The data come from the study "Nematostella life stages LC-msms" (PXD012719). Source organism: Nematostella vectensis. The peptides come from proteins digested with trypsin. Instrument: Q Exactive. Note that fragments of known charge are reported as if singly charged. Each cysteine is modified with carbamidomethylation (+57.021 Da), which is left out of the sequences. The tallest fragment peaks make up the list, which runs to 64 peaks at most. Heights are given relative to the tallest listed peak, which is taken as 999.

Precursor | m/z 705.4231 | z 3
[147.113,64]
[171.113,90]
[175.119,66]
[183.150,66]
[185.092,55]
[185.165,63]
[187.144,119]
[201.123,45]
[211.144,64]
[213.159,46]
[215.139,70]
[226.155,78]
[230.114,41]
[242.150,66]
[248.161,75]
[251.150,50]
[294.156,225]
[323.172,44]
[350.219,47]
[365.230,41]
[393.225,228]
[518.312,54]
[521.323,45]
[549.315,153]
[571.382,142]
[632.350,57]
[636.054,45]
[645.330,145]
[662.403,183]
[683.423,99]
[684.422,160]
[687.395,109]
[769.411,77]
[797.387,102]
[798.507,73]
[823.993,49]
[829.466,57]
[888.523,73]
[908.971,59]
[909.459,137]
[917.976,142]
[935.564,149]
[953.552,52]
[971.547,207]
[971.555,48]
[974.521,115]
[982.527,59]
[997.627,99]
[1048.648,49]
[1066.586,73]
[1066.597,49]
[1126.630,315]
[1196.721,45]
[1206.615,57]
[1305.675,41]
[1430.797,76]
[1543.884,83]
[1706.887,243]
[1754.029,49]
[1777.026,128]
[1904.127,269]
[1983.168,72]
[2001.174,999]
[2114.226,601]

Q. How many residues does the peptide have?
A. Length: 18 residues.

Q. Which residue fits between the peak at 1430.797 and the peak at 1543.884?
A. The gap amounts to 113.087; the matching residue is leucine or isoleucine (L/I) at residue mass 113.084.

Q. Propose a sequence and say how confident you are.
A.
1. IPKEELDKILHNIPLLTK (confidence 0.99)

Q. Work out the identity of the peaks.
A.
- y1+, 147.113
- a2+, 183.150
- b2+, 211.144
- y2+, 248.161
- y5+, 571.382
- y7+, 798.507
- y14++, 823.993
- y15++, 888.523
- y8+, 935.564
- y9+, 1048.648
- b12+, 1430.797
- b13+, 1543.884
- b15+, 1754.029
- y16+, 1904.127
- y17-H2O+, 1983.168
- y17+, 2001.174

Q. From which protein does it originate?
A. FAS1 domain-containing protein (NEMVEDRAFT_v1g957, A7SGF8), residues 198 to 215.

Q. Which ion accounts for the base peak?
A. At m/z 2001.174: y17+, corresponding to the last 17 residues (PKEELDKILHNIPLLTK), charge 1+.